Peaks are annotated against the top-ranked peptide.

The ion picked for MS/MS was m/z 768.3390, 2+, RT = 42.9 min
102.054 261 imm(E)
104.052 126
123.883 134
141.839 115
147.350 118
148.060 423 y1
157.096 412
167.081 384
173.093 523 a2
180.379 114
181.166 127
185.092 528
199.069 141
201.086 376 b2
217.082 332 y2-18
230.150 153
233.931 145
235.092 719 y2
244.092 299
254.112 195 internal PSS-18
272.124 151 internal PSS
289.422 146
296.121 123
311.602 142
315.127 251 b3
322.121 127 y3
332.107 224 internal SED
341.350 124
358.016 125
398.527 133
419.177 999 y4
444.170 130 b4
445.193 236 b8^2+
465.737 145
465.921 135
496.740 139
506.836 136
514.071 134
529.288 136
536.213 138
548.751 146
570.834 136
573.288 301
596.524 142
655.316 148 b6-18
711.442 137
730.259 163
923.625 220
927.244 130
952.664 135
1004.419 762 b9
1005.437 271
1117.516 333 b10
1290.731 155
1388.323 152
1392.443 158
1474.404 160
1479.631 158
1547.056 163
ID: AENETKSEDLPSSE 99%
Elemental formula: C61H98N16O30
Monoisotopic mass: 1534.6635 Da
Explained intensity: 46%
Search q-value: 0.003
Species: Homo sapiens
Precursor neutral mass: 1534.663 Da
Stretches of unproven order: A1-E2, T5-E8

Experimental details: Organism: Homo sapiens. Sample conditions: material: peripheral blood mononuclear cells; clinical group: acute myeloid leukemia; extract: HLA-bound peptides (immunoprecipitation). No protease step here; the peptides were measured undigested. How were the ions fragmented? By HCD.